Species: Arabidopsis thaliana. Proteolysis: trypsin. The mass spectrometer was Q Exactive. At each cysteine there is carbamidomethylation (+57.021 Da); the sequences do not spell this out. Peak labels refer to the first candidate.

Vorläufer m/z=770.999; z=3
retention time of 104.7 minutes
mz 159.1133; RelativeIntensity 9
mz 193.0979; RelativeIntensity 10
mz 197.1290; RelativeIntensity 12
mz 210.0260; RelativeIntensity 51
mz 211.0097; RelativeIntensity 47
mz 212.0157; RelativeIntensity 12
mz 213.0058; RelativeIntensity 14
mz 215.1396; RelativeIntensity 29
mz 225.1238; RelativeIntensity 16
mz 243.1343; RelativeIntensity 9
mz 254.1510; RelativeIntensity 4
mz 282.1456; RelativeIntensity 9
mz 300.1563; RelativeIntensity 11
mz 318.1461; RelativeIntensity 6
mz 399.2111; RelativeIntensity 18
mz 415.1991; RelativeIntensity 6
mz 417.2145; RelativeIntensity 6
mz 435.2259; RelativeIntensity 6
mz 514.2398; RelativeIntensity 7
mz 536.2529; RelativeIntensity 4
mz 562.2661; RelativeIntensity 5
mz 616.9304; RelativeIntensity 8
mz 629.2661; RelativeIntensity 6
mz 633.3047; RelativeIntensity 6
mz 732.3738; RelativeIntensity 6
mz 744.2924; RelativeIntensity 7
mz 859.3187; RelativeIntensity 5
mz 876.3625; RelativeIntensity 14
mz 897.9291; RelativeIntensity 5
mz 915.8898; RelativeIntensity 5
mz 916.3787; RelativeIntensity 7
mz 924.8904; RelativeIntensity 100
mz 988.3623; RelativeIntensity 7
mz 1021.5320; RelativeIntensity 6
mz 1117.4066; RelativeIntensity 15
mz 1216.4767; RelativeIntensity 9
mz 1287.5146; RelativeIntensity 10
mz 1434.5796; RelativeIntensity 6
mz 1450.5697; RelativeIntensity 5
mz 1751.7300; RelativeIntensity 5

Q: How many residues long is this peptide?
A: 20 amino acid residues.

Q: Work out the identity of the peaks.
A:
215.1396,a2
225.1238,b2-H2O
243.1343,b2
282.1456,b3-H2O
300.1563,b3
318.1461,int. GYP
399.2111,y3
415.1991,int. GYPP
514.2398,y4
536.2529,int. PGYFA
562.2661,int. PPGYF
629.2661,y5
633.3047,int. PPGYFA
744.2924,y6
859.3187,y7
876.3625,y15^2+
915.8898,y16-H2O^2+
916.3787,y16-NH3^2+
924.8904,y16^2+
988.3623,y8
1117.4066,y9
1216.4767,y10
1287.5146,y11
1434.5796,y12
1751.7300,y15

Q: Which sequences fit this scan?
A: EIGYPPGYFAVEEDDDDHSR
How sure: 99%
Not ruled out: nothing close

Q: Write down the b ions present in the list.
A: b2 and b3.

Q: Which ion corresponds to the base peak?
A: The peak at m/z 924.8904 is the ion y16^2+, which here means the last 16 residues (PPGYFAVEEDDDDHSR), charge 2+.

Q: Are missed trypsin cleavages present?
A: Missed cleavages: none.

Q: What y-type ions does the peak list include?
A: y3, y4, y5, y6, y7, y8, y9, y10, y11, y12, y15 and y16.